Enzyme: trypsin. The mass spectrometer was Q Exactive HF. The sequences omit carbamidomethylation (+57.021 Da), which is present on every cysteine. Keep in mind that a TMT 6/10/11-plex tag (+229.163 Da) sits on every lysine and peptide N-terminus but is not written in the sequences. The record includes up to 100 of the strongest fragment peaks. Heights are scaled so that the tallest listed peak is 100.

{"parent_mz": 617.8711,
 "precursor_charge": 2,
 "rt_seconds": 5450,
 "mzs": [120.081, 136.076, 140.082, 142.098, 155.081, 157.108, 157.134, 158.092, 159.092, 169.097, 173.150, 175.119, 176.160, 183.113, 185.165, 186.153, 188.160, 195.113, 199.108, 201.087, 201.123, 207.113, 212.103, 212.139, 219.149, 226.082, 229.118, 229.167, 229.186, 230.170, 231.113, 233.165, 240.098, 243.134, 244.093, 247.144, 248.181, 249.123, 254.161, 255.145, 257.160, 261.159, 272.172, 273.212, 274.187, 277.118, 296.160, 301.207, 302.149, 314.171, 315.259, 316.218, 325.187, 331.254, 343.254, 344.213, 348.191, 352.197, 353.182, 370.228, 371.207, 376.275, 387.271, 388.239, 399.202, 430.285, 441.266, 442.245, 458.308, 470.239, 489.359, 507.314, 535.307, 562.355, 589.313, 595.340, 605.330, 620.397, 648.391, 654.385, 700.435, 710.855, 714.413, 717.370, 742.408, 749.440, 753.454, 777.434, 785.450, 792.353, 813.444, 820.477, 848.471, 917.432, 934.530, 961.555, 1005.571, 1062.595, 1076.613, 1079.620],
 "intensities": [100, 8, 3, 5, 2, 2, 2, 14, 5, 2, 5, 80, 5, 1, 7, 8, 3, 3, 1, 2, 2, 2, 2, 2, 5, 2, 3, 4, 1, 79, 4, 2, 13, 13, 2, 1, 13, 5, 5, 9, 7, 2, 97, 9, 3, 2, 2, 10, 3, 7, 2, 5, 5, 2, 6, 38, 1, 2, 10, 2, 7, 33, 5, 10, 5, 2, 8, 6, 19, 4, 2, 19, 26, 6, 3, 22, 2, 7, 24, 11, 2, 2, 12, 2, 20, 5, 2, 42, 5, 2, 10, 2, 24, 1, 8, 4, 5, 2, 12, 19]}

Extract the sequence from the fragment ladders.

Precursor m/z 617.8711, charge 2+, neutral mass 1233.728 Da.

y series, reading in from the C-terminus, initial value water plus a proton (19.018):
y1 175.119: +156.101 = R
y2 274.187: +99.068 = V
y3 387.271: +113.084 = L/I
y4 458.308: +71.037 = A
y6 700.435: +242.127 = a gap that may be E + L/I (this step gives no order)
y8 934.530: +234.095 = a gap that may be A + Y, or F + S, or H + P (this step gives no order)
Difference between MH+ and the last y ion: 300.20 = A with the terminal +229.16

b ladder, starting at 1.007 for a proton, read from the N-terminus:
b1 301.207: +300.200 = A with the terminal +229.16
b2 388.239: +87.032 = S
b3 535.307: +147.068 = F
b4 648.391: +113.084 = L/I
b5 777.434: +129.043 = E
b6 848.471: +71.037 = A
b7 961.555: +113.084 = L/I
The gap from the last b ion to the whole peptide (MH+, less water) is 255.17, which corresponds to a gap that may be R + V (this step gives no order)

The sequence assigned to this spectrum is ASFLEALVR, and its computed mass is 1233.728 Da. Telling L from I takes more than these masses.

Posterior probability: 0.99
Peak assignments:
ion	m/z
F immonium	120.081
y1-H2O	157.108
y1-NH3	158.092
y1	175.119
tag ion	230.170
y2-NH3	257.160
a1	273.212
y2	274.187
int LEA-H2O	296.160
b1	301.207
int LEA	314.171
int SFL	348.191
b2-H2O	370.228
y3	387.271
b2	388.239
y4	458.308
a3	507.314
b3	535.307
a4	620.397
b4	648.391
y6	700.435
a5	749.440
b5	777.434
a6	820.477
b6	848.471
y8	934.530
b7	961.555